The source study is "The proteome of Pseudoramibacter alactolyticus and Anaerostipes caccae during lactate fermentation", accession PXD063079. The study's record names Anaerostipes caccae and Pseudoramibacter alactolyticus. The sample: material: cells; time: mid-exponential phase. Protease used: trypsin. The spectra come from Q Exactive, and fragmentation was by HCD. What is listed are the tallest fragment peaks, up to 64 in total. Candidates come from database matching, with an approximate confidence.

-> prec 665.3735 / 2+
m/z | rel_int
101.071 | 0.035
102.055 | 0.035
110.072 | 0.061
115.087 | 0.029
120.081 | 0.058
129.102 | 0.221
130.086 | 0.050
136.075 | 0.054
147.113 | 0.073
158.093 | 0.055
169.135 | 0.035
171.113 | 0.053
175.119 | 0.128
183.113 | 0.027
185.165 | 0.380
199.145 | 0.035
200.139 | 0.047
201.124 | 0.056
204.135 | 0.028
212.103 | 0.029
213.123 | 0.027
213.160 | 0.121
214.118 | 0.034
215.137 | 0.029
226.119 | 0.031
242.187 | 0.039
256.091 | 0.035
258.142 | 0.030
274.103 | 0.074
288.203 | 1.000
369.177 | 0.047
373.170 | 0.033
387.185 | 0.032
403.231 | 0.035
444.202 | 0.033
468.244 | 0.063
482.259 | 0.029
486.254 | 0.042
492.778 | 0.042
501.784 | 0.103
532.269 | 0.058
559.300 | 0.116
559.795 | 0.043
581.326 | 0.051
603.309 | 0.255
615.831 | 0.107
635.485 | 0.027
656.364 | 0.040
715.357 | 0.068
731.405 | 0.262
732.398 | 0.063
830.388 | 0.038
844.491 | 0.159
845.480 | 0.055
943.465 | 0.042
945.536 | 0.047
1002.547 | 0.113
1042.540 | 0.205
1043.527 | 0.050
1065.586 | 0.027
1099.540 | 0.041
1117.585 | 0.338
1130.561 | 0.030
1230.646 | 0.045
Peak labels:
175.12	y1
288.20	y2
403.23	y3
532.27	y4
603.31	y5
731.41	y6
844.49	y7
945.54	y8
1002.55	y9
501.78	y9++
1117.59	y10
559.30	y10++
615.83	y11++
213.16	b2
486.25	b5
1042.54	b10
158.09	y1-NH3
492.78	y9-H2O++
468.24	b5-H2O
581.33	b6-H2O
185.17	a2
656.36	p-H2O++
200.14	int. KA
215.14	int. TL
242.19	int. LK
256.09	int. DGT-H2O
274.10	int. DGT
387.19	int. LDGT
102.06	imm. E
Hits: {"VLDGTLKAEDLR": "high"}
Modifications: none; Monoisotopic mass: 1328.7300 Da; Error: +1.9 ppm; Matched intensity: 71%; Bonds covered: 11 of 11; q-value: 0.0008; From protein: Dehydratase small subunit (HMP0721_1965, E6MIY0); Species: Pseudoramibacter alactolyticus; Neutral mass: 1328.732 Da